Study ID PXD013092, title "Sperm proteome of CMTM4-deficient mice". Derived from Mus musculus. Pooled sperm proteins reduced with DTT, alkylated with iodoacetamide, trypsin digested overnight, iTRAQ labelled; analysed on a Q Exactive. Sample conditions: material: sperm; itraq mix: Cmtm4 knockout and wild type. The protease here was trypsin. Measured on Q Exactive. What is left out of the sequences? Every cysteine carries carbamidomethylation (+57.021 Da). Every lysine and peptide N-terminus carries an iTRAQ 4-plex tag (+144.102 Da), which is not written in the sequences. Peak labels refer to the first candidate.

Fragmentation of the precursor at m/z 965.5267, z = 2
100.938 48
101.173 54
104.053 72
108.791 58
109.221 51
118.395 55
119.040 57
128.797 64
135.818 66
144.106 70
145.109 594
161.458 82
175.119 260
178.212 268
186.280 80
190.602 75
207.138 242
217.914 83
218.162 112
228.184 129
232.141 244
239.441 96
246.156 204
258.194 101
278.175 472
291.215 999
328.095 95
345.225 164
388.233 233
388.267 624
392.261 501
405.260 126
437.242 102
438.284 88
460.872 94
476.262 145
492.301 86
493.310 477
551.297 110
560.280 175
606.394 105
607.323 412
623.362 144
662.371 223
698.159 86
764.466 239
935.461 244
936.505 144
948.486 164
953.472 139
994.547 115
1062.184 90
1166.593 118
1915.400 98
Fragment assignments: [(145.11, "cleaved tag"), (232.14, "b1"), (291.22, "y1"), (345.23, "b2"), (392.26, "y2"), (493.31, "y3"), (560.28, "internal DKDG"), (606.39, "y4"), (607.32, "b4"), (662.37, "y10++"), (764.47, "y6"), (936.51, "y8"), (994.55, "b6"), (1166.59, "b8")]
Sequence: SLFDKDGDGTITTK - near certain, 99%
PTMs: only the fixed ones; Bond coverage: 9 of 13; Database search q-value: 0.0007; Precursor neutral mass: 1929.039 Da